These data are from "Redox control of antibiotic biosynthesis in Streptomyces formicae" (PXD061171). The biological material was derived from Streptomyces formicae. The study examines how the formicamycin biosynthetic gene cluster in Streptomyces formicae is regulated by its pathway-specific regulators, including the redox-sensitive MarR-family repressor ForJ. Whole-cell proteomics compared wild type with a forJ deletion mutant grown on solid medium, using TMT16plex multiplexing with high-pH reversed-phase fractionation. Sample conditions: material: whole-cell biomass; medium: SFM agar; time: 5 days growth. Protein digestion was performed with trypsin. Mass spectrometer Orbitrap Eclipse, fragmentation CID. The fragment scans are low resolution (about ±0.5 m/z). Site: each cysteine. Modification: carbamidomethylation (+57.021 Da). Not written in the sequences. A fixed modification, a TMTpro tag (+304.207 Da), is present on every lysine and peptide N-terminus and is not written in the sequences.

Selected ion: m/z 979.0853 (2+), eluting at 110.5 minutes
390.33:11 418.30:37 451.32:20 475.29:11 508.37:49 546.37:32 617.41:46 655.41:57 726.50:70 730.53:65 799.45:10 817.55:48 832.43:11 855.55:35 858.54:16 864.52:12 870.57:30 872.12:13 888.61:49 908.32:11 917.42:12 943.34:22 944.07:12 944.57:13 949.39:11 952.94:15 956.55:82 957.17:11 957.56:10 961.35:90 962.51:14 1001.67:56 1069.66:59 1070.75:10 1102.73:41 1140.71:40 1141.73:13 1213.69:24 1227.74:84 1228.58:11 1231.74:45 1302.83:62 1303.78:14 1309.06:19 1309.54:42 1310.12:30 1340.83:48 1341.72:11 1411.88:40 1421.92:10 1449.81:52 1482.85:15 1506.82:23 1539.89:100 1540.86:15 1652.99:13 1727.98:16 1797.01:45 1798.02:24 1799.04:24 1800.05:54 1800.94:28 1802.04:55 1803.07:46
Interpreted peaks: 390.33 is a1, 418.30 is b1, 451.32 is y1, 475.29 is b2, 508.37 is y2, 546.37 is b3, 617.41 is b4, 655.41 is y3, 726.50 is y4, 730.53 is b5, 799.45 is b6-H2O, 817.55 is b6, 855.55 is y5, 870.57 is b7-H2O, 888.61 is b7, 956.55 is y6, 1001.67 is b8, 1069.66 is y7, 1070.75 is y7 13C, 1102.73 is b9, 1140.71 is y8, 1141.73 is y8 13C, 1213.69 is b10-H2O, 1227.74 is y9, 1228.58 is y9 13C, 1231.74 is b10, 1302.83 is b11, 1303.78 is b11 13C, 1340.83 is y10, 1341.72 is y10 13C, 1411.88 is y11, 1421.92 is a12, 1449.81 is b12, 1482.85 is y12, 1506.82 is b13, 1539.89 is y13, 1540.86 is y13 13C
Call: IGAALSALTEAFGK [99%]
Mods: only the fixed ones
Calculated mass: 1956.1541 Da
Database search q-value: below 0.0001
Species: Streptomyces formicae
Order not fixed by the main ion series: none